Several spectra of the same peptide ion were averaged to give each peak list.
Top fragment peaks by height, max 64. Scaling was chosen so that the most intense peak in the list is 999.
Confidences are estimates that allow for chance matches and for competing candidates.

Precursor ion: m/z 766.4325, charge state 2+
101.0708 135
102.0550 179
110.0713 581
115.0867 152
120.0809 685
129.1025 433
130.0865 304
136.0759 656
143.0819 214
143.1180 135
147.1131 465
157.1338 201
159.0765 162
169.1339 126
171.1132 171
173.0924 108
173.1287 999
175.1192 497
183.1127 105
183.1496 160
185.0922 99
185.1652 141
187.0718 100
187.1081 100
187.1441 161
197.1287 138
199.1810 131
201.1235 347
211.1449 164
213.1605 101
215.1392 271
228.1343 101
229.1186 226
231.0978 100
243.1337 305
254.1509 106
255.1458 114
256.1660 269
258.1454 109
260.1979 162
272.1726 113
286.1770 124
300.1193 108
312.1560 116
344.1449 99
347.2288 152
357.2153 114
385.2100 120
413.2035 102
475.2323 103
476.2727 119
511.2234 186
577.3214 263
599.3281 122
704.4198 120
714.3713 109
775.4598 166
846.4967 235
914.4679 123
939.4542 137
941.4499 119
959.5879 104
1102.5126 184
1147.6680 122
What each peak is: {"y(1)+ +K": 147.1131, "y(2)+ +L": 260.1979, "y(3)+ +S": 347.2288, "y(4)+ +E": 476.2727, "y(5)+ +T": 577.3214, "y(6)+ +I[+14.0157]": 704.4198, "y(7)+ +A": 775.4598, "y(8)+ +A": 846.4967, "y(9)+ +L": 959.5879, "y(11)+ +ST": 1147.6680, "b(2)+ +AA": 143.0819, "b(3)+ +L": 256.1660, "b(4)+ +E": 385.2100, "y(1)-H2O+": 129.1025, "y(1)-NH3+": 130.0865, "a(2)+": 115.0867, "a(4)+": 357.2153, "internal TLA": 286.1770, "imm(E)": 102.0550}
Ranked matches:
* AALESTLAAI[+14.0157]TESLK | 99%
Modified residues: methylation on I10; Formula: C67H118N16O24; Calculated monoisotopic mass: 1530.8505 Da; Share of listed intensity explained: 29%; Backbone bonds with an ion: 12 of 14; Source protein: DNA-binding protein HU-alpha (hupA, P0ACF0); Position in protein: 23-37; Organism: Escherichia coli

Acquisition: Sample origin: Escherichia coli. Tandem mass spectra were obtained by HCD.